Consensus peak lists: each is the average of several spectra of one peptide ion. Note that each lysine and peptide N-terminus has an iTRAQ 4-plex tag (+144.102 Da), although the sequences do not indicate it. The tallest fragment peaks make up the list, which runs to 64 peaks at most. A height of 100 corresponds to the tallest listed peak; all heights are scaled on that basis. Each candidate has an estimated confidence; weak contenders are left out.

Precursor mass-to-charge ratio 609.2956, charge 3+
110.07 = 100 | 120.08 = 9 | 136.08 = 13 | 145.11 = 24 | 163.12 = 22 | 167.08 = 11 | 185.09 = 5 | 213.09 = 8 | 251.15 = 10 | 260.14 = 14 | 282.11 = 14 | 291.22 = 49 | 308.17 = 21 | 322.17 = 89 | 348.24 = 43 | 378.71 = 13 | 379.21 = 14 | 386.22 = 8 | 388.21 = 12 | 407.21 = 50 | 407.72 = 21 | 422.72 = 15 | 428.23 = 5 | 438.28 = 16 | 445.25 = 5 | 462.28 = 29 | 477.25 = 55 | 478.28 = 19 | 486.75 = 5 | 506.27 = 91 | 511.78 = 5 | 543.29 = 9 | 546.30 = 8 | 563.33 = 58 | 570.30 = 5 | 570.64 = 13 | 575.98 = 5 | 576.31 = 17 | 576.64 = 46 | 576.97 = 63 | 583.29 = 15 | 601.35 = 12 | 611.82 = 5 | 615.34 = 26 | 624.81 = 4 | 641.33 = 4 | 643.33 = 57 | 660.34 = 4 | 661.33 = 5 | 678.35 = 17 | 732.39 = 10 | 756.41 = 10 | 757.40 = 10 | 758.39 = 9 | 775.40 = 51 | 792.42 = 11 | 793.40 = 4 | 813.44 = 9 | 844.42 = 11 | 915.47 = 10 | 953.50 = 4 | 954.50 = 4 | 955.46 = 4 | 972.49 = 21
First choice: DFVHLGAS(ph)PDTNGK
P(correct): 0.99
PTMs: phosphorylation on S8 | Chemical formula: C71[13C]6H121N20[15N]2O27P | Calculated mass: 1824.8651 Da | Bonds covered: 11 of 13
Assigned peaks:
- 110.07: H immonium
- 120.08: F immonium
- 145.11: cleaved tag
- 185.09: internal PD-CO
- 213.09: internal PD
- 251.15: internal HL
- 260.14: b1
- 291.22: y1
- 308.17: internal HLG
- 322.17: b4 2+
- 348.24: y2
- 378.71: b5 2+
- 379.21: a2
- 388.21: y6 2+
- 422.72: y7-H3PO4 2+
- 445.25: y3-NH3
- 462.28: y3
- 477.25: b8-H3PO4 2+
- 478.28: a3
- 506.27: b3
- 543.29: y10-H3PO4 2+
- 546.30: y4-NH3
- 563.33: y4
- 576.64: p-H3PO4 3+
- 576.97: p-H3PO4 3+ isotope
- 583.29: b10-H3PO4 2+
- 611.82: y11-H3PO4 2+
- 615.34: a4
- 643.33: b4
- 660.34: y5-H2O
- 661.33: y5-NH3
- 678.35: y5
- 756.41: b5
- 757.40: y6-H2O
- 758.39: y6-H2O isotope
- 775.40: y6
- 813.44: b6
- 844.42: y7-H3PO4
- 915.47: y8-H3PO4
- 953.50: b8-H3PO4
- 954.50: b8-H3PO4 isotope
- 972.49: y9-H3PO4

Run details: Derived from Mus musculus. Fragmentation = HCD.